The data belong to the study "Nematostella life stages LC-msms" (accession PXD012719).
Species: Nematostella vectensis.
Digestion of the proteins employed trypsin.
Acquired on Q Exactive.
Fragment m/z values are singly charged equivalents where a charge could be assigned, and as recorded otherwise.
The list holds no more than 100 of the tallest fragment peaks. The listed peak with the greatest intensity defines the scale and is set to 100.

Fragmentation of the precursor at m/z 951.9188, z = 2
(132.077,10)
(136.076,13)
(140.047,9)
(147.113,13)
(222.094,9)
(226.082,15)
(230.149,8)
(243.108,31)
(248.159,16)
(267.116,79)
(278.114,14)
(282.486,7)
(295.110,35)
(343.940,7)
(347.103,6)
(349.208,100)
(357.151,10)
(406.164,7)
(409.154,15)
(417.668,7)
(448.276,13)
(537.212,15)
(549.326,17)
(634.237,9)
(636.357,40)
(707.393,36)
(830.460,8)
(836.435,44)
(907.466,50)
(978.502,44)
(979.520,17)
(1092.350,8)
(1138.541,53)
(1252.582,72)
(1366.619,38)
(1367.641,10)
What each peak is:
ion	m/z
y3	349.208
a2	267.116
y12	1252.582
y11	1138.541
y9	907.466
y8	836.435
y10	978.502
y6	636.357
y13	1366.619
y7	707.393
b2	295.110
internal-NQ	243.108
y5	549.326
y2	248.159
b3	409.154
b4	537.212
internal-YN	278.114
y1	147.113
y4	448.276
Imm-Y	136.076
internal-NQN	357.151
y2-H2O	230.149
Candidate: MYNQNNC(cam)AAEASTVTTK
Confidence: very strong
Mods: carbamidomethylation on C7; Bonds covered: 15 of 16; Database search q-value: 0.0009; Measured neutral mass: 1901.823 Da; Peptide ends: one end was not made by the enzyme; Order not shown by the fragments: M1-Y2